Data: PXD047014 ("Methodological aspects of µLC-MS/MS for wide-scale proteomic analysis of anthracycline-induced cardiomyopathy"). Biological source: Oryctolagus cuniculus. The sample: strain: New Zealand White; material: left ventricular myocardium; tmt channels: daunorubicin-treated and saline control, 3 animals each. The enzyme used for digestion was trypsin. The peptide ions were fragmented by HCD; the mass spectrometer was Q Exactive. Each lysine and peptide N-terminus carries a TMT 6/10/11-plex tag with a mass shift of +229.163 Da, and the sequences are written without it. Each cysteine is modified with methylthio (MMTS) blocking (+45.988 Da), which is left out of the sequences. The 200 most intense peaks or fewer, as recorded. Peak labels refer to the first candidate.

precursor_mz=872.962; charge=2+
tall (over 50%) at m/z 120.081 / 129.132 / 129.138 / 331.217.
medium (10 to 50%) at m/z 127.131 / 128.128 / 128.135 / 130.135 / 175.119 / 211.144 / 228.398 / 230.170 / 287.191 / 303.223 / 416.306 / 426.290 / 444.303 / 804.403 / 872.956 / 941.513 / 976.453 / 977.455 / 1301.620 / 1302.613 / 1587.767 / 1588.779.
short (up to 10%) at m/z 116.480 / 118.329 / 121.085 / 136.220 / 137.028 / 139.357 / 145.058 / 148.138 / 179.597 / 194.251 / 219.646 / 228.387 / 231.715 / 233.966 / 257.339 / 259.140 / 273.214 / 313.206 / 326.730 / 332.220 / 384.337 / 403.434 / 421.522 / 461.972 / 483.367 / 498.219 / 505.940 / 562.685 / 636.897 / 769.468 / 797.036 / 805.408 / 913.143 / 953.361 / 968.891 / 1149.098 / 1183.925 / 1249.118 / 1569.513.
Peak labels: 120.081 [immonium F] | 121.085 [immonium F M+1] | 127.131 [reporter ion] | 128.128 [reporter ion] | 128.135 [reporter ion] | 129.132 [reporter ion] | 129.138 [reporter ion] | 130.135 [reporter ion] | 175.119 [y(1)] | 211.144 [int IP] | 230.170 [cleaved tag] | 259.140 [y(2)-NH3] | 303.223 [a(1)] | 331.217 [b(1)] | 332.220 [b(1) M+1] | 416.306 [a(2)] | 426.290 [b(2)-H2O] | 444.303 [b(2)] | 498.219 [int PIDGD] | 769.468 [b(5)] | 804.403 [y(6)] | 805.408 [y(6) M+1] | 872.956 [p++] | 941.513 [b(7)] | 976.453 [y(8)] | 977.455 [y(8) M+1] | 1301.620 [y(11)] | 1302.613 [y(11) M+1]
Top hit: TIPIDGDFFSFTR
Match probability: 0.90
Mods: only the fixed ones | Elemental formula: C79[13C]4H122N17[15N]O23 | Calculated monoisotopic mass: 1743.9035 Da | Matched intensity: 74% | Neutral mass: 1743.909 Da